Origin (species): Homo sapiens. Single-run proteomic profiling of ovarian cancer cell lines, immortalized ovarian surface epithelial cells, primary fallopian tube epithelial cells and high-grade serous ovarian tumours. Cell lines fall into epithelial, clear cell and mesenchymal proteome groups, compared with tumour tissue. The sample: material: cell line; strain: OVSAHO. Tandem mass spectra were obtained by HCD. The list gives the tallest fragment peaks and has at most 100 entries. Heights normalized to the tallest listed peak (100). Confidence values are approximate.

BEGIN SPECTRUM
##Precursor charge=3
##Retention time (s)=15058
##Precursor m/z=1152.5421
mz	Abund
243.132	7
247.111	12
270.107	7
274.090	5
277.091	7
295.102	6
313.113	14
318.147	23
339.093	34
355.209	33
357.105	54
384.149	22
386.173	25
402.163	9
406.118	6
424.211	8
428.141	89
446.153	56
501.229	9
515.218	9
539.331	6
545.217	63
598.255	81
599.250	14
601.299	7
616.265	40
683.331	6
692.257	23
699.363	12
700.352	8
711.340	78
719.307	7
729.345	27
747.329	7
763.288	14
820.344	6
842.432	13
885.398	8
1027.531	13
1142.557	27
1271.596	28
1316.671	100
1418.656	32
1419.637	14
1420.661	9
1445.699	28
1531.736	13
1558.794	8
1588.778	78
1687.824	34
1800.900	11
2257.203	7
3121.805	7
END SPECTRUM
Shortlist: {"QSSAVM(ox)ALQEAC(cam)EAYLVGLFEDTNLC(cam)AIHAK": "good, 90%"}
Precursor error: -4.7 ppm; Taxon: Homo sapiens
Peak annotations: 318.147 [int. AVM(ox)], 355.209 [y_3], 539.331 [y_5], 699.363 [y_6], 1027.531 [y_9], 1142.557 [y_10], 1271.596 [y_11], 1418.656 [y_12], 1531.736 [y_13], 1588.778 [y_14], 1687.824 [y_15], 1800.900 [y_16]